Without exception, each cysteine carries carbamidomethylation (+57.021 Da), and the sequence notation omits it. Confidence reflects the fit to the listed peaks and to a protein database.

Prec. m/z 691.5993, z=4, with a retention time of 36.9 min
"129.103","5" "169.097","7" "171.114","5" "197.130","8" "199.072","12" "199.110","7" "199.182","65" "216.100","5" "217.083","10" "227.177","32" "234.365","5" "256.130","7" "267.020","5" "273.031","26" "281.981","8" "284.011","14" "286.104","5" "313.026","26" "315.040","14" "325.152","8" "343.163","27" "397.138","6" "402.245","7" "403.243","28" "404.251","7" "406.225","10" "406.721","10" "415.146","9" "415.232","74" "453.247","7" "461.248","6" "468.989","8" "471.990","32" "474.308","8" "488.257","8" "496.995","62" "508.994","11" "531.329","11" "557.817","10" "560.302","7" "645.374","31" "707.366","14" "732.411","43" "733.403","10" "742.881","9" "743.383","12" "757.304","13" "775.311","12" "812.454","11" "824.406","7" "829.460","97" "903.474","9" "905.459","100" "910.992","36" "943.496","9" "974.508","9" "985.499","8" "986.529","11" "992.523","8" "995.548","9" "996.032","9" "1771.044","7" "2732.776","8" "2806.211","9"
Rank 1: ESSEPTGSPAPVIQHSSATAPSNGLSVR (high, 90%)
Modifications: none; From protein: Cyclic AMP-dependent transcription factor ATF-7 (ATF7, P17544); Taxon: Homo sapiens; Neutral mass: 2762.368 Da; Order not fixed by the main ion series: E1-S2, S3-S8, P9-A10, P11-A20, L25-R28
Fragment matches: {"829.460": "y8", "415.232": "y8++", "732.411": "y7", "910.992": "y18++", "645.374": "y6", "343.163": "PTGS internal", "757.304": "b8-H2O", "199.072": "b2-H2O", "775.311": "b8", "986.529": "y20-NH3++", "531.329": "y5", "406.721": "y8-NH3++", "217.083": "b2", "406.225": "y8-H2O++", "415.146": "b4-H2O", "474.308": "y4", "256.130": "PTG internal", "286.104": "b3-H2O"}

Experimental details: The sample under study is from Homo sapiens. Cleaved with trypsin. Fragmentation by HCD.